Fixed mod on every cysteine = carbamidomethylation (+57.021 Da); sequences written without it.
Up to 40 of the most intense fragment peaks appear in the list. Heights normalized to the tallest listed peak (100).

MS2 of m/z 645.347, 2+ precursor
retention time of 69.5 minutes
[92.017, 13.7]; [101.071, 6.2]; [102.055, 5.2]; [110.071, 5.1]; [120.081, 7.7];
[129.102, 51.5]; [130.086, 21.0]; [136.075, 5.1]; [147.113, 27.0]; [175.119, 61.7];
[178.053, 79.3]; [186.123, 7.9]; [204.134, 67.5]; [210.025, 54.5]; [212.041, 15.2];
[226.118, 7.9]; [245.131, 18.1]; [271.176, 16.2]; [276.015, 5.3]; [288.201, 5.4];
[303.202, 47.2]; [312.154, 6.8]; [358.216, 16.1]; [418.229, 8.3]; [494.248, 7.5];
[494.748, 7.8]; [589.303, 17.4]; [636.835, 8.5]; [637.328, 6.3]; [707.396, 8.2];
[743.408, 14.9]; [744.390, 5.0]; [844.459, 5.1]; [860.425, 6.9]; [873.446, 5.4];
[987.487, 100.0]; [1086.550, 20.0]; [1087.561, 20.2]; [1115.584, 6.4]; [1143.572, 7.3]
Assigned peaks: 147.113 = y1 +K; 204.134 = y2 +G; 303.202 = y3 +V; 418.229 = y4 +D; 589.303 = b5; 987.487 = b9; 494.248 = b9(2+); 1086.550 = b10 +V; 1143.572 = b11 +G; 129.102 = y1-18; 130.086 = y1-17; 186.123 = y2-18; 1115.584 = a11; 636.835 = prec-17(2+); 312.154 = PVD internal; 120.081 = immonium F; 494.748 = b9(2+) iso1; 1087.561 = b10 iso1
Candidates, best first:
#1 LFRGDSPVDVGK, 99%
Modified residues: none
Elemental formula: C57H92N16O18
Calculated mass: 1288.6776 Da
Explained intensity: 55%
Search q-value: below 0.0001
Protein: Methyl-accepting chemotaxis protein CtpM (ctpM, Q9I0I6)
Protein positions: 110-121
Protein's organism: Pseudomonas aeruginosa
Residues whose order the peaks leave open: L1-D5, S6-V8

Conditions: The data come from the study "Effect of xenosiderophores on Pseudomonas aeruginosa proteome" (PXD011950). The sample under study is from Pseudomonas aeruginosa PAO1. Peptides were generated by digestion with trypsin. The instrument used was Q Exactive.